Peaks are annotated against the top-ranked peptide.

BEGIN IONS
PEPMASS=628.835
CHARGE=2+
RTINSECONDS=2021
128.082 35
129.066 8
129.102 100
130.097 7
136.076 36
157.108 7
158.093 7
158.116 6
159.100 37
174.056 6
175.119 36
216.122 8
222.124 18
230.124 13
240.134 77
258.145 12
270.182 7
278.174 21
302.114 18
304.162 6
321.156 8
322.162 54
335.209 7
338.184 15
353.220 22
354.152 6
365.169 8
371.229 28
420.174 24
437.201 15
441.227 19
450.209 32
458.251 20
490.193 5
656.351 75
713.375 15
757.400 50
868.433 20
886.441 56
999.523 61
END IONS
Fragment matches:
175.119: y1 +R
458.251: y3 +PW
656.351: y5 +PT
757.400: y6 +T
886.441: y7 +E
999.523: y8 +I
258.145: b2 +EK
371.229: b3 +I
157.108: y1-18
158.093: y1-17
441.227: y3-17
868.433: y7-18
240.134: b2-18
353.220: b3-18
Proposed peptides:
1) EKIETPTPWR (99%)
Modifications: none
Share of listed intensity explained: 49%
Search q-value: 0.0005
Neutral mass: 1255.655 Da
Residues the ladder does not order: E1-K2, P6-T7, P8-W9

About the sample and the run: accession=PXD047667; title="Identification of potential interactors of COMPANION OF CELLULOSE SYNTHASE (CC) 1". Sampled organism(s): Arabidopsis thaliana. 10-day liquid-grown seedlings; microsomal fraction, GFP-Trap agarose immunoprecipitation, on-bead trypsin digestion, C18 desalting; LC-MS/MS on Q Exactive HF. Experimental condition: material: seedlings; time: 10 days growth; medium: liquid half-strength Murashige and Skoog with 1% sucrose; extract: microsomal fraction, anti-GFP immunoprecipitation. Digestion of the proteins employed trypsin. Fragmentation: HCD; instrument: Q Exactive HF.